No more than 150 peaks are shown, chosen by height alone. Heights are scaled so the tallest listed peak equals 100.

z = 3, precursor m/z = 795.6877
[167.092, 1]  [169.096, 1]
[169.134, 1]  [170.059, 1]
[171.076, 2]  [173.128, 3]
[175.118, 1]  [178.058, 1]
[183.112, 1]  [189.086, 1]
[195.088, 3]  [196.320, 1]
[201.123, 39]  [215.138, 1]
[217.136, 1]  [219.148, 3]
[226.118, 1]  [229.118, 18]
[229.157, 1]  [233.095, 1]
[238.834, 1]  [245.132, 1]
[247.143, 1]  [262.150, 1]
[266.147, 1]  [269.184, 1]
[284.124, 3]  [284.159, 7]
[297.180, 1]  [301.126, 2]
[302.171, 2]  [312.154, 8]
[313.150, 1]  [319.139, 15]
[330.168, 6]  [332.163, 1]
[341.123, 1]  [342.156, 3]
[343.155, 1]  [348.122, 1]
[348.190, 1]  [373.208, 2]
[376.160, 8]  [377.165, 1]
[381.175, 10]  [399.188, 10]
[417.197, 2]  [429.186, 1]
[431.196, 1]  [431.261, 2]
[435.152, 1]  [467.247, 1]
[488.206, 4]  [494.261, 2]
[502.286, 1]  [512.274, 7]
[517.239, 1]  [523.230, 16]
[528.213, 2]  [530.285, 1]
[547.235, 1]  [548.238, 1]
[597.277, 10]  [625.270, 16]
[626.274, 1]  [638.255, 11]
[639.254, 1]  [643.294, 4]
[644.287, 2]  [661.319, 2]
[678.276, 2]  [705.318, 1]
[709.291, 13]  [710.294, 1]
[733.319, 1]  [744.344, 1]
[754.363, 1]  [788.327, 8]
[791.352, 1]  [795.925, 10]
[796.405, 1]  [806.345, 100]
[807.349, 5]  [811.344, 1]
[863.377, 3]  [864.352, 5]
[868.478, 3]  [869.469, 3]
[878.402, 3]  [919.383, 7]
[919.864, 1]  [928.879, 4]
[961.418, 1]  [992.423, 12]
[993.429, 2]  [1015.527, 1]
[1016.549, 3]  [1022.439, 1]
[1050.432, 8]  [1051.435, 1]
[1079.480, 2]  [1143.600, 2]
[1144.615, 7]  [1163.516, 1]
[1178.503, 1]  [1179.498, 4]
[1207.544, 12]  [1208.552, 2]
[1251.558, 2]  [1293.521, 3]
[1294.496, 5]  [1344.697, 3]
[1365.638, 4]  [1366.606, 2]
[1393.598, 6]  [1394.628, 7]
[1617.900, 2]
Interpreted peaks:
  167.092 GH-28 internal
  169.096 PA internal
  171.076 TS-18 internal
  189.086 TS internal
  195.088 GH internal
  201.123 a2
  215.138 LT internal
  217.136 LM-28 internal
  229.118 b2
  233.095 MT internal
  245.132 LM internal
  284.124 PAD internal
  301.126 y2-18
  302.171 a3
  312.154 b3-18
  319.139 y2
  330.168 b3
  332.163 SLM internal
  342.156 FGH internal
  348.122 MTD internal
  376.160 y3
  377.165 y3 isotope
  399.188 b4-18
  417.197 b4
  435.152 MTDS internal
  502.286 a5
  512.274 b5-18
  517.239 SKDW internal
  523.230 y4
  530.285 b5
  625.270 PADFGH internal
  626.274 PADFGH internal isotope
  638.255 y5
  639.254 y5 isotope
  661.319 b6
  709.291 y6
  710.294 y6 isotope
  788.327 y7-18
  806.345 y7
  807.349 y7 isotope
  919.383 y15-18^2+
  992.423 y8
  993.429 y8 isotope
  1178.503 y9
  1207.544 b11
  1208.552 b11 isotope
  1293.521 y10
Candidates, best first:
1. DLTSLMTDSKDWWPADFGHY - 99%
PTMs: none
Elemental formula: C109H149N25O34S
Calculated monoisotopic mass: 2384.0419 Da
Cleavages seen: 14 of 19
Protein: Catalase-peroxidase (katG, A0A8S8ZXI8)
Taxon: Sordaria macrospora
Termini: one end was not made by the enzyme
Stretches of unproven order: D1-L2, T7-K10, H19-Y20

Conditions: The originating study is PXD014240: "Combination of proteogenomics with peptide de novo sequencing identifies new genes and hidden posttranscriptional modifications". The analysed material came from Sordaria macrospora. Sample conditions: strain: R19027 (wild type); genotype: wild type; genome: PRJNA391581; material: mycelium; time: 7 days; medium: BMM liquid medium; method: trypsin digestion, pH 8. Digestion protease: trypsin.